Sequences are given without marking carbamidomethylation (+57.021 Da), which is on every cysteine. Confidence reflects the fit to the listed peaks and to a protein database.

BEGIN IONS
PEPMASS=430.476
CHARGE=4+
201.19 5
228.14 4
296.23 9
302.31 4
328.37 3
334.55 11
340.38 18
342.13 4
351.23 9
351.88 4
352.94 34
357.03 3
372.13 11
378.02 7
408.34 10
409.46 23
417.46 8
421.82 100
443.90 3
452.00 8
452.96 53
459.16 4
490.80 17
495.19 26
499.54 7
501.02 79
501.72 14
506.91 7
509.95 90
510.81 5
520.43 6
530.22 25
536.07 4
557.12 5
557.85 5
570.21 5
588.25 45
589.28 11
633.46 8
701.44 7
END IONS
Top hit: LSEEELNSLIAHAHR
Estimated probability: 99%
Competing matches: none
Chemical formula: C73H119N23O25
Matched intensity: 47%
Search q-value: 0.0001
Neutral mass: 1717.875 Da
Fragment ions: 201.19 is b2, 296.23 is y5^2+ or y8-18^3+, 340.38 is y9^3+, 351.23 is b6^2+, 352.94 is y6^2+, 408.34 is b7^2+, 409.46 is y7^2+, 452.96 is y8^2+, 459.16 is b4, 509.95 is y9^2+, 520.43 is y4, 570.21 is b5-18, 588.25 is b5, 589.28 is b5 isotope, 701.44 is b6

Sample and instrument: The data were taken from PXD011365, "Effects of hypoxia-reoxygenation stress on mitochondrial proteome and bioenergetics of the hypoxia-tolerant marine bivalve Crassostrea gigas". Organism: Magallana gigas. Recorded for this sample: material: gill mitochondria; extract: phosphoprotein-enriched mitochondrial proteins. Protein cleavage by trypsin. Fragment m/z values are accurate only to about 0.5.